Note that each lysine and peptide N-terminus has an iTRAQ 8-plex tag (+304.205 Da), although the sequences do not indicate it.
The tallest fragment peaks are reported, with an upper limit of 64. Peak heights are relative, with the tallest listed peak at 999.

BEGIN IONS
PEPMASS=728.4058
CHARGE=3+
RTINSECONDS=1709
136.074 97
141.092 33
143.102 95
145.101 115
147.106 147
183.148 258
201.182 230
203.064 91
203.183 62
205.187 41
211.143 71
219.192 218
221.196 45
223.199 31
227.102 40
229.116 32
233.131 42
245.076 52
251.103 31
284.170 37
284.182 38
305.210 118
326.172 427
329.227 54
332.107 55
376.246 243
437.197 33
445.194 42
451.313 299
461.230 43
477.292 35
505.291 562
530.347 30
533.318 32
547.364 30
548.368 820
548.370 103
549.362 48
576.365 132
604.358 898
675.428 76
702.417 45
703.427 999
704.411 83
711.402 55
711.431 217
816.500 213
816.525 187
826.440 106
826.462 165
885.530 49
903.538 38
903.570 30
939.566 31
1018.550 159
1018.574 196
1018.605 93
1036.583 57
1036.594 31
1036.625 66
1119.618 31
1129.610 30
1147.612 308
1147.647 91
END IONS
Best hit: AEVVISDEPIDYPK
Confidence in the match: 0.99
Close rivals: n/a
PTMs: only the fixed ones
Molecular formula: C85[13C]14H159N21[15N]2O31
Monoisotopic mass: 2182.1983 Da
Cleavages seen: 11 of 13
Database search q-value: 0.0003
Source protein: Pyruvate/ketoisovalerate oxidoreductases common subunit gamma (TEU_08725, A0A097QVB2)
Residues: 51-64
Measured neutral mass: 2182.196 Da
Stretches of unproven order: I5-S6, P9-I10
Annotation: 451.31 is y(1), 548.37 is y(2), 711.43 is y(3), 826.46 is y(4), 1036.59 is y(6), 376.25 is b(1), 505.29 is b(2), 604.36 is b(3), 703.43 is b(4), 903.54 is b(6), 1018.57 is b(7), 1147.61 is b(8), 885.53 is b(6)-H2O, 1129.61 is b(8)-H2O, 477.29 is a(2), 576.37 is a(3), 675.43 is a(4), 1119.62 is a(8), 183.15 is int PI-CO, 203.06 is int SD, 211.14 is int PI, 227.10 is int EP, 229.12 is int EV, 245.08 is int DE, 326.17 is int PID, 332.11 is int SDE, 445.19 is int ISDE, 136.07 is imm Y, 305.21 is whole tag

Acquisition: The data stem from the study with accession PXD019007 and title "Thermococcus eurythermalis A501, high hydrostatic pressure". Species sampled: Thermococcus eurythermalis. The sample: strain: A501; material: cells; medium: Thermococcales rich medium; genome: CP008887-CP008888. The sample was digested using trypsin. Measured on TripleTOF 5600.